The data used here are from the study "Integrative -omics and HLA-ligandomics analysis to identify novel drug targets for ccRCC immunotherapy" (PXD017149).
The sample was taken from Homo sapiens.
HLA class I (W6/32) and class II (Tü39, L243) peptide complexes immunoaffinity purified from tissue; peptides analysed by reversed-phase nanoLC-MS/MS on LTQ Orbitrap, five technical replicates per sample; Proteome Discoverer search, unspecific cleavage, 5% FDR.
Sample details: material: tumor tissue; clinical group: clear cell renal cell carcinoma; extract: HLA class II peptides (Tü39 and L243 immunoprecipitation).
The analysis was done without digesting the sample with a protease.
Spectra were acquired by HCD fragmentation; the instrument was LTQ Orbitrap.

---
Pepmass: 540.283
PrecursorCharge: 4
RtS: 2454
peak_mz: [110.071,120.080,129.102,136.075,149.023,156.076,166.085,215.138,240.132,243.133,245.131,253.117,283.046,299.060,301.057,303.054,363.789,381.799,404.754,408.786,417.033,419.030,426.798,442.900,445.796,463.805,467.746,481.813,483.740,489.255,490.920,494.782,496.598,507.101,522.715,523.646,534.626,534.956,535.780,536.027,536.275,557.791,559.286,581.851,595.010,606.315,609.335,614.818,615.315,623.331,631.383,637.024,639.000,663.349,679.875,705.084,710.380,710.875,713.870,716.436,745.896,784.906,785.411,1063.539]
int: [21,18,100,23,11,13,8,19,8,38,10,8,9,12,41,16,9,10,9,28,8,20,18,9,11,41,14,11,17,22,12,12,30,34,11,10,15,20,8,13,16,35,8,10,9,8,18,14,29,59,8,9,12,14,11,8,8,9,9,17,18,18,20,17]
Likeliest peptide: KDPANRRYEVPLETPHVH
Match confidence: probable
Modified residues: none | Elemental formula: C95H148N30O28 | Monoisotopic mass: 2157.1079 Da | Share of listed intensity explained: 20% | Cleavages seen: 6 of 17 | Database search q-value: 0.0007 | Protein match: Lysosomal alpha-glucosidase (GAA, P10253) | Position in protein: 184-201 | Organism: Homo sapiens
Annotated peaks: imm(H) at 110.071; imm(Y) at 136.075; y1 at 156.076; y4^2 at 245.131; b11^3 at 442.900; y4 at 489.255; precursor-H2O^4 at 535.780; precursor-NH3^4 at 536.027; precursor-NH3^4 iso1 at 536.275; b10-H2O^2 at 606.315; b10^2 at 615.315; y16^3 at 639.000; b13^2 at 784.906; b13^2 iso1 at 785.411